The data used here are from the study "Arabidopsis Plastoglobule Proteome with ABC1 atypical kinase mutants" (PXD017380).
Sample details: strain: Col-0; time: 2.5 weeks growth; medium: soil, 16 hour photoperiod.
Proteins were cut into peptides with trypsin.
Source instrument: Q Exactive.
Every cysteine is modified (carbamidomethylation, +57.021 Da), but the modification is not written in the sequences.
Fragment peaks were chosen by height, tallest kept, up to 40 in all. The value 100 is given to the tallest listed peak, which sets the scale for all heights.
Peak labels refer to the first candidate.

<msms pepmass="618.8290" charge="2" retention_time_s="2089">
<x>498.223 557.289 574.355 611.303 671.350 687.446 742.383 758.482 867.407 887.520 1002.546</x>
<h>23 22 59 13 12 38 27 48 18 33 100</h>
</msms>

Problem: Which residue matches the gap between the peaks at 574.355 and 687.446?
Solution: gap=113.091; residue=leucine or isoleucine (L/I); residue mass=113.084

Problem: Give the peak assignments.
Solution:
574.355: y5
687.446: y6
758.482: y7
887.520: y8
1002.546: y9

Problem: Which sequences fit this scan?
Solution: SFDEAISIINK
Conf.: 0.99

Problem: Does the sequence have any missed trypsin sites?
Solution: None were missed.

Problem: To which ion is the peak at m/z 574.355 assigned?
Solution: The signal at m/z 574.355 is annotated y5: the last 5 residues (SIINK), charge 1+.

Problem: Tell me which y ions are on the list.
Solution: y5, y6, y7, y8 and y9.

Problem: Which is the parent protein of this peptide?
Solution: Methylmalonate-semialdehyde dehydrogenase [acylating], mitochondrial (ALDH6B2, Q0WM29), residues 504 to 514 (shared; other genes: 3).